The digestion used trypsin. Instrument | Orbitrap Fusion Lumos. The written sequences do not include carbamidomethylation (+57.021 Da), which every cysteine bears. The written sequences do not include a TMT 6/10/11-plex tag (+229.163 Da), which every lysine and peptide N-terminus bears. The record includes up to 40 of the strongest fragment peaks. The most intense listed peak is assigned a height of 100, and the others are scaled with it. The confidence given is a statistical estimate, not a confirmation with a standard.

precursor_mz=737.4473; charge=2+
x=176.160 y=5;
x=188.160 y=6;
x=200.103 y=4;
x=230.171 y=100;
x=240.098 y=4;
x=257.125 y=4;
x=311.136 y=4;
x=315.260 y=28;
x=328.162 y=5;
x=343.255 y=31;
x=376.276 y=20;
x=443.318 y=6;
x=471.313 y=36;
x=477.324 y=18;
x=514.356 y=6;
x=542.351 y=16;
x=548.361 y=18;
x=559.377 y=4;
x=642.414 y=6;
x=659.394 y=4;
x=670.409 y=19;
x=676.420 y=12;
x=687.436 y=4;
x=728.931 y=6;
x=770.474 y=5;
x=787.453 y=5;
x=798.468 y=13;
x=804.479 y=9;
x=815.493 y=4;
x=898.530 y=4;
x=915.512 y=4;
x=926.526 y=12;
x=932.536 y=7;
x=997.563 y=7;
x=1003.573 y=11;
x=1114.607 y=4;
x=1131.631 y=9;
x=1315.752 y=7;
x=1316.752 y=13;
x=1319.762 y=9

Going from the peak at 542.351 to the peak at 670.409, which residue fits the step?
Measured gap 128.058 versus residue mass 128.059: a match to glutamine (Q).

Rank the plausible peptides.
IQAQQQATK, 0.99

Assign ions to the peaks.
m/z 200.103: int QA
m/z 230.171: cleaved tag
m/z 257.125: int QQ
m/z 315.260: a1
m/z 328.162: int QAQ
m/z 343.255: b1
m/z 376.276: y1
m/z 443.318: a2
m/z 471.313: b2
m/z 477.324: y2
m/z 514.356: a3
m/z 542.351: b3
m/z 548.361: y3
m/z 642.414: a4
m/z 659.394: y4-NH3
m/z 670.409: b4
m/z 676.420: y4
m/z 728.931: precursor-NH3^2+
m/z 770.474: a5
m/z 787.453: y5-NH3
m/z 798.468: b5
m/z 804.479: y5
m/z 898.530: a6
m/z 915.512: y6-NH3
m/z 926.526: b6
m/z 932.536: y6
m/z 997.563: b7
m/z 1003.573: y7
m/z 1114.607: y8-NH3
m/z 1131.631: y8

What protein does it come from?
SRC kinase signaling inhibitor 1 (Srcin1, Q9QWI6), residues 1201 to 1209.